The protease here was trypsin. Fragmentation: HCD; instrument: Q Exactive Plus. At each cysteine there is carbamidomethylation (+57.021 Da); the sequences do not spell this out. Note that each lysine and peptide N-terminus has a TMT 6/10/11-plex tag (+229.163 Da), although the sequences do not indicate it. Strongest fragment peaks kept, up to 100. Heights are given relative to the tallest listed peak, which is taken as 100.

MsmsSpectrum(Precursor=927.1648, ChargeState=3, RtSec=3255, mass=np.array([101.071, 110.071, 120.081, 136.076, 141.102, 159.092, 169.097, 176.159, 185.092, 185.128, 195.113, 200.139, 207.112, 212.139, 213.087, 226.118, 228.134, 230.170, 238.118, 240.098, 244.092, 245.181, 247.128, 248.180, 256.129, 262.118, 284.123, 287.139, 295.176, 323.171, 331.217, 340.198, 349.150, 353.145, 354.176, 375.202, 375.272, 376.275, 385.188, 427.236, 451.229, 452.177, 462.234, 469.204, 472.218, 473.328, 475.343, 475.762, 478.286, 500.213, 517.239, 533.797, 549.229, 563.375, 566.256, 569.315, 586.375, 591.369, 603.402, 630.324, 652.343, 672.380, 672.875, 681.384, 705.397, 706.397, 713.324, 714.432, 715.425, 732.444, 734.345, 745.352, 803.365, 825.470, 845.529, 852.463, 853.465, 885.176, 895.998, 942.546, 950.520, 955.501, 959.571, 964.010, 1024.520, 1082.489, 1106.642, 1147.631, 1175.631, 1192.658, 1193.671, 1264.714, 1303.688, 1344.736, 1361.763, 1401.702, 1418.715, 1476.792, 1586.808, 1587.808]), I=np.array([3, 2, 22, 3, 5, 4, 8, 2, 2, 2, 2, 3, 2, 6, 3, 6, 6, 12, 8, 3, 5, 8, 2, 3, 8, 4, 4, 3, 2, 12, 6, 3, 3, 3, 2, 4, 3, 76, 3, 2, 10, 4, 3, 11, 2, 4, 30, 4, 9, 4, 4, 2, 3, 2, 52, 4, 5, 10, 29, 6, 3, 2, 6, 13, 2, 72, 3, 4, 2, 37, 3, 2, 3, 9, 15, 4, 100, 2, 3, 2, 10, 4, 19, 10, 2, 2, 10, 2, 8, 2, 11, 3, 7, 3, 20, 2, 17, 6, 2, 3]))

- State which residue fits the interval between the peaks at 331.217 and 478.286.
  Difference 147.069, in line with phenylalanine (F) (residue mass 147.068).

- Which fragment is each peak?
  376.275 → y1 +K
475.343 → y2 +V
603.402 → y3 +Q
732.444 → y4 +E
845.529 → y5 +L
959.571 → y6 +N
1106.642 → y7 +F
1193.671 → y8 +S
1264.714 → y9 +A
1361.763 → y10 +P
681.384 → y10++
1476.792 → y11 +D
964.010 → y15++
331.217 → b1 +T
478.286 → b2 +F
591.369 → b3 +I
706.397 → b4 +D
853.465 → b5 +F
950.520 → b6 +P
1175.631 → b8 +PQ
1303.688 → b9 +Q
1418.715 → b10 +D
1586.808 → b12 +PA
586.375 → y3-NH3
714.432 → y4-H2O
715.425 → y4-NH3
942.546 → y6-NH3
1344.736 → y10-NH3
672.380 → y10-H2O++
672.875 → y10-NH3++
1587.808 → y12-NH3
955.501 → y15-NH3++
563.375 → a3
825.470 → a5
1147.631 → a8
141.102 → PA-CO internal
169.097 → PA internal
185.092 → DP-CO internal
195.113 → PP internal
200.139 → NL-CO internal
213.087 → DP internal
226.118 → PQ internal
228.134 → NL internal
238.118 → PAS-H2O internal
244.092 → QD internal
256.129 → PAS internal
262.118 → FN internal
284.123 → DPA internal
323.171 → PPQ internal
349.150 → SFN internal
354.176 → PQQ internal
375.202 → FNL internal
451.229 → PPQQ internal
462.234 → SFNL internal
469.204 → PQQD internal
517.239 → PASFN internal
566.256 → PPQQD internal
630.324 → PASFNL internal
101.071 → Q immonium
120.081 → F immonium
230.170 → cleaved tag

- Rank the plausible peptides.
  TFIDFPPQQDPASFNLEQVK, 0.99